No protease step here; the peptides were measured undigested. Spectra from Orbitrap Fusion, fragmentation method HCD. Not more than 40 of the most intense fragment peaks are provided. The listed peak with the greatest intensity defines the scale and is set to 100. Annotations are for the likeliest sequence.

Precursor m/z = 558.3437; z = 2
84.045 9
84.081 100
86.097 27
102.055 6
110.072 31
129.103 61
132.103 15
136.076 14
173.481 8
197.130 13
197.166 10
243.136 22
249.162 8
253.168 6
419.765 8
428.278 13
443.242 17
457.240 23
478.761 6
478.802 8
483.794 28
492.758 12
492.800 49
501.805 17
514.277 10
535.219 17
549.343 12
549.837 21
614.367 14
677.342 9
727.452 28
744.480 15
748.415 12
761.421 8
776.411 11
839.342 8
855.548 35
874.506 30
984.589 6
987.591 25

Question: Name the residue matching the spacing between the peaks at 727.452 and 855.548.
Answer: The observed gap, 128.096, agrees with the residue mass of lysine (K), 128.095.

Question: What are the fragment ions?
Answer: 84.081 immonium K-NH3, 492.800 b8^2, 855.548 b7, 874.506 y7, 727.452 b6, 483.794 b8-H2O^2, 86.097 immonium L/I, 987.591 y8, 243.136 y2-H2O, 549.837 parent-NH3^2, 132.103 y1, 428.278 b7^2, 549.343 parent-H2O^2, 84.045 immonium E-H2O, 419.765 b7-NH3^2, 761.421 y6, 984.589 b8, 102.055 immonium E

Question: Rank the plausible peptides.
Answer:
#1 KLLRESKEL (0.99)

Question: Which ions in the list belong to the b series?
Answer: b6, b7 and b8.

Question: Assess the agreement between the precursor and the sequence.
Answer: The calculated value is m/z 558.3428, and the resulting error is +1.6 ppm.

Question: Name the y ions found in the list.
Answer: y1, y6, y7 and y8.